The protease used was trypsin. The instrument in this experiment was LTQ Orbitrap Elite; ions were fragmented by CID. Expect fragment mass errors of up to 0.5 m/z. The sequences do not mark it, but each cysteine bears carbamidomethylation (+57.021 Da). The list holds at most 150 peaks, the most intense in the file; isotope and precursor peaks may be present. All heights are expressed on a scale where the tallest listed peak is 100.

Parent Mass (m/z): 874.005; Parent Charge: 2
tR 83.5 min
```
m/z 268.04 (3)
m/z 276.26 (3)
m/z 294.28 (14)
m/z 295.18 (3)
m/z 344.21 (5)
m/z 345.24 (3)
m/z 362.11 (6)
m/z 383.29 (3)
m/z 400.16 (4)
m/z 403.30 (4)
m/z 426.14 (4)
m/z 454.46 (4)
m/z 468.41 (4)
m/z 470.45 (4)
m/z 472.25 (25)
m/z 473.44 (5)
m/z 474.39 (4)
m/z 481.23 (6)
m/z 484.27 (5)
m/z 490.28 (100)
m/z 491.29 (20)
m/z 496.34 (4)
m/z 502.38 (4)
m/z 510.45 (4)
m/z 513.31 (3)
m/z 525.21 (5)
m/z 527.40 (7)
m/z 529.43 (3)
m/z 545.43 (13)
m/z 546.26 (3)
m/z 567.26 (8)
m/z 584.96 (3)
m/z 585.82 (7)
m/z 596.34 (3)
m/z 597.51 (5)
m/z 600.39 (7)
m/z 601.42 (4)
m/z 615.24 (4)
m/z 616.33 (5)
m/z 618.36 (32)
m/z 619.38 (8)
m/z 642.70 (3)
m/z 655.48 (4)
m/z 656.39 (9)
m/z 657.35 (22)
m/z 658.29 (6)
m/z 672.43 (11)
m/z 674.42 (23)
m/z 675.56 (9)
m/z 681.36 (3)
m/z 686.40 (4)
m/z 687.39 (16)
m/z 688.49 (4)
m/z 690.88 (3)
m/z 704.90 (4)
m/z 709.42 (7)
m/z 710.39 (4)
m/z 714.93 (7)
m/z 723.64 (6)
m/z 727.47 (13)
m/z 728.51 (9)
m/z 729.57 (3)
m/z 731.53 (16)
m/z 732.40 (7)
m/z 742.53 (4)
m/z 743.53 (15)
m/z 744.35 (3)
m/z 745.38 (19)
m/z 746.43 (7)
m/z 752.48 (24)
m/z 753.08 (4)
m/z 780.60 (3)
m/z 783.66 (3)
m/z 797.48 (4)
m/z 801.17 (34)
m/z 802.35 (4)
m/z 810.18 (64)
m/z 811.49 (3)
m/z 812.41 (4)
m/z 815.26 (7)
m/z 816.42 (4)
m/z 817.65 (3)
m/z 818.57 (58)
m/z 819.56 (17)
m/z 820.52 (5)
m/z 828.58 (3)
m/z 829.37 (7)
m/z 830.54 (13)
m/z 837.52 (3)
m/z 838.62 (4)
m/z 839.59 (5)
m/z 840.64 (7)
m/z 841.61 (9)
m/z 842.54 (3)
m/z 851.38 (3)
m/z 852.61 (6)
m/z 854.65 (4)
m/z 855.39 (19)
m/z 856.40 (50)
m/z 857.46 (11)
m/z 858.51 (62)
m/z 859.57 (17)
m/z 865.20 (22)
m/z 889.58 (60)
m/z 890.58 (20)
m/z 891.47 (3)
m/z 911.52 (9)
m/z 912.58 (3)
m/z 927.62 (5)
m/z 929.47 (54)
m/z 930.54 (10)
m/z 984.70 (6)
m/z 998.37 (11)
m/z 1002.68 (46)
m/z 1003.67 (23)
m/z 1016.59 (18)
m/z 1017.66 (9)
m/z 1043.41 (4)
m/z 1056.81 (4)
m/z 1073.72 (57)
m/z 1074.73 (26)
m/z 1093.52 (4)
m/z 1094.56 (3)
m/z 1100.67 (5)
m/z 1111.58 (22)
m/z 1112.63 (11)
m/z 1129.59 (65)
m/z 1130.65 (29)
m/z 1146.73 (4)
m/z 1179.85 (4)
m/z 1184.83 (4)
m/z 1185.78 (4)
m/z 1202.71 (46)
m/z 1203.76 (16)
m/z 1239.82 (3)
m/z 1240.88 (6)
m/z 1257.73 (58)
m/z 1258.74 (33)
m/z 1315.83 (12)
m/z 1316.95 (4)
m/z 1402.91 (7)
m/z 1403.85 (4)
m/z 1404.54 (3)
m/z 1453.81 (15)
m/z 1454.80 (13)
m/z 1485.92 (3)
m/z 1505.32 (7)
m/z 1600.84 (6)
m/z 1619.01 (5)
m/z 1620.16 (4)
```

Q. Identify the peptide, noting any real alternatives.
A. KDTSLEALASLKPVFK 99%

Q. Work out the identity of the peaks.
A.
* 294.28 = y2
* 490.28 = y4
* 618.36 = y5
* 731.53 = y6
* 818.57 = y7
* 889.58 = y8
* 1002.68 = y9
* 1073.72 = y10
* 1202.71 = y11
* 1315.83 = y12
* 1402.91 = y13
* 752.48 = y14^2
* 1619.01 = y15
* 810.18 = y15^2
* 345.24 = b3
* 545.43 = b5
* 674.42 = b6
* 745.38 = b7
* 858.51 = b8
* 929.47 = b9
* 1016.59 = b10
* 1129.59 = b11
* 1257.73 = b12
* 1453.81 = b14
* 472.25 = y4-H2O
* 600.39 = y5-H2O
* 984.70 = y9-H2O
* 1485.92 = y14-H2O
* 743.53 = y14-H2O^2
* 527.40 = b5-H2O
* 656.39 = b6-H2O
* 657.35 = b6-NH3
* 911.52 = b9-H2O
* 1111.58 = b11-H2O
* 727.47 = b7-H2O or b14^2
* 801.17 = b15^2 or y15-H2O^2
* 865.20 = precursor-H2O^2
* 473.44 = y4-H2O M+1
* 491.29 = y4 M+1
* 546.26 = b5 M+1
* 619.38 = y5 M+1
* 658.29 = b6-NH3 M+1
* 675.56 = b6 M+1
* 732.40 = y6 M+1
* 746.43 = b7 M+1
* 819.56 = y7 M+1
* 859.57 = b8 M+1
* 890.58 = y8 M+1
* 930.54 = b9 M+1
* 1003.67 = y9 M+1
* 1017.66 = b10 M+1
* 1074.73 = y10 M+1
* 1130.65 = b11 M+1
* 1203.76 = y11 M+1
* 1258.74 = b12 M+1
* 1316.95 = y12 M+1
* 1403.85 = y13 M+1
* 1454.80 = b14 M+1
* 1620.16 = y15 M+1

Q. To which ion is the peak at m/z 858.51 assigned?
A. For m/z 858.51, the assignment is b8: the first 8 residues (KDTSLEAL), charge 1+.